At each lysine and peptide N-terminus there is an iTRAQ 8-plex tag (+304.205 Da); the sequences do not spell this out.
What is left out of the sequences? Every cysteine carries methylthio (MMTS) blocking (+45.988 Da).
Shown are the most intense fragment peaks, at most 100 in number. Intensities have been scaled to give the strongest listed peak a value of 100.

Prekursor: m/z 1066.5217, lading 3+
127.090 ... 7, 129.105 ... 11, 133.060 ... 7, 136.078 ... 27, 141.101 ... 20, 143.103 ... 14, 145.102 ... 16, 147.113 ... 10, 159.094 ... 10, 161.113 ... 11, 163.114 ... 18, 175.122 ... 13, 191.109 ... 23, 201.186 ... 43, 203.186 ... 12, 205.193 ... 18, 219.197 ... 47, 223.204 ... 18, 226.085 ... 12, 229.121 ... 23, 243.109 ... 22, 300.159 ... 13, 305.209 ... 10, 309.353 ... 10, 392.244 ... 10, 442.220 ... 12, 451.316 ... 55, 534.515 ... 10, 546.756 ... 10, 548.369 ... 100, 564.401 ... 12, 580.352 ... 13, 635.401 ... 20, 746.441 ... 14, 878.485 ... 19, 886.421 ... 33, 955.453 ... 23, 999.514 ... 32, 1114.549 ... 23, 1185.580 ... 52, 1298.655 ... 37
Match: SFM[Oxidation]EAIDAIDN[Deamidated]GINQYDTDQSPK
Conf.: possible
Close rivals: SFM[Oxidation]EAIDAIDNGINQYDTDQSPK selected as M+1 (unlikely); SFM[Oxidation]EAIDAIDNGIN[Deamidated]QYDTDQSPK (unlikely)
Fragment assignments under the best match:
mz,ion
243.109,int NQ
392.244,b1
451.316,y1
548.369,y2
635.401,y3
746.441,y4-NH3
878.485,y5
886.421,b5
999.514,b6
1114.549,b7
1185.580,b8
1298.655,b9

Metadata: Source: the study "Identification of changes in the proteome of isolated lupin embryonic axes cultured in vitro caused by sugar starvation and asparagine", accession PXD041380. The study's record names Lupinus albus and Lupinus mutabilis. Sample details: material: embryonic axes; time: 96 h in vitro culture; medium: Heller medium. Peptides were generated by digestion with trypsin. The measurements were made on Q Exactive.